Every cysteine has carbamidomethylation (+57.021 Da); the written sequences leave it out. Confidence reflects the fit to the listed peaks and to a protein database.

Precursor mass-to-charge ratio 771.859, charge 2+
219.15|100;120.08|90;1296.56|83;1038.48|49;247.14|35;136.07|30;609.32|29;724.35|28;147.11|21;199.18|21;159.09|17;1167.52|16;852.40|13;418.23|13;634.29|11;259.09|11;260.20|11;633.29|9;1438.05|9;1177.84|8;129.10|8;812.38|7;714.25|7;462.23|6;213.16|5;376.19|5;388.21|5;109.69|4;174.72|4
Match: FVEEWQDGYEIK, probability 99%
Modifications: none | Share of listed intensity explained: 83% | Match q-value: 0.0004 | Observed mass: 1541.703 Da | Residues the ladder does not order: F1-V2, G8-E10
Ion assignments:
120.08  imm. F
129.10  y1-H2O
136.07  imm. Y
147.11  y1
159.09  imm. W
219.15  a2
247.14  b2
259.09  int EE
260.20  y2
376.19  b3
609.32  y5
724.35  y6
852.40  y7
1038.48  y8
1167.52  y9
1296.56  y10

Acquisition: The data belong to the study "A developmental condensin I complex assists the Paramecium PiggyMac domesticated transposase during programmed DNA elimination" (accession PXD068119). The sample analysed here came from Paramecium tetraurelia. enzyme=trypsin. The instrument was timsTOF Pro 2.